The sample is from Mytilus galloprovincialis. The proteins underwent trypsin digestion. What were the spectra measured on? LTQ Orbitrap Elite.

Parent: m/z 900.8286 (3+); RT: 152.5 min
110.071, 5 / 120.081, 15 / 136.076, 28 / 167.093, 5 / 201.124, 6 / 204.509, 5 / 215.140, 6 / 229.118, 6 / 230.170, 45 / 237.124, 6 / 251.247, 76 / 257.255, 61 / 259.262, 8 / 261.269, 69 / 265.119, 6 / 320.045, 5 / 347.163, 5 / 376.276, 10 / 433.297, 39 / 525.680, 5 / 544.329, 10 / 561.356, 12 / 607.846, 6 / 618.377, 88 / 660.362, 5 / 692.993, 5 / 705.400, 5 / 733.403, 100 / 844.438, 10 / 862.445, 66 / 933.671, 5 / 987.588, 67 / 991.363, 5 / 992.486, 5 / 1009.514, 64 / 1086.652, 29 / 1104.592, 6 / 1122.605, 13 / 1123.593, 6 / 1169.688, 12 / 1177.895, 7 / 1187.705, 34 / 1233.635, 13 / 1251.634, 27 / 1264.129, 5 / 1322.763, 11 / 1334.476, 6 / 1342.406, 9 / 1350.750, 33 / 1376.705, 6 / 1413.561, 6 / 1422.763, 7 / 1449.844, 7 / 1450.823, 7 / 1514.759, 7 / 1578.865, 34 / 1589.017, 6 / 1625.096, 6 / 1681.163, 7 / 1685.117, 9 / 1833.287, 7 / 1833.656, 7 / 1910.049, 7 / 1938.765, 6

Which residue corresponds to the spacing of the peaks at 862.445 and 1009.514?
The two peaks differ by 147.069; this matches phenylalanine (F), residue mass 147.068.

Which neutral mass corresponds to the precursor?
That works out to 2699.464 Da: (m/z − 1.00728) × 3.

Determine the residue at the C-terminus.
Lysine [K].

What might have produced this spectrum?
(tmt)-K(tmt)EVGDVTYVELFEN(deam)GQGK(tmt)
Probability correct: 99%
Also possible: none in contention

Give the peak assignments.
- imm(F), 120.081
- imm(Y), 136.076
- VT internal, 201.124
- EV internal, 229.118
- whole tag, 230.170
- TY-CO internal, 237.124
- TY internal, 265.119
- y1, 376.276
- y2, 433.297
- y3-NH3, 544.329
- y3, 561.356
- y4, 618.377
- y5, 733.403
- y6-H2O, 844.438
- y6, 862.445
- b5, 987.588
- y7-NH3, 992.486
- y7, 1009.514
- b6, 1086.652
- y8-H2O, 1104.592
- y8, 1122.605
- b7-H2O, 1169.688
- b7, 1187.705
- y9-H2O, 1233.635
- y9, 1251.634
- a8, 1322.763
- b8, 1350.750
- b9, 1449.844
- b10, 1578.865

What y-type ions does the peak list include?
y1, y2, y3, y4, y5, y6, y7, y8 and y9.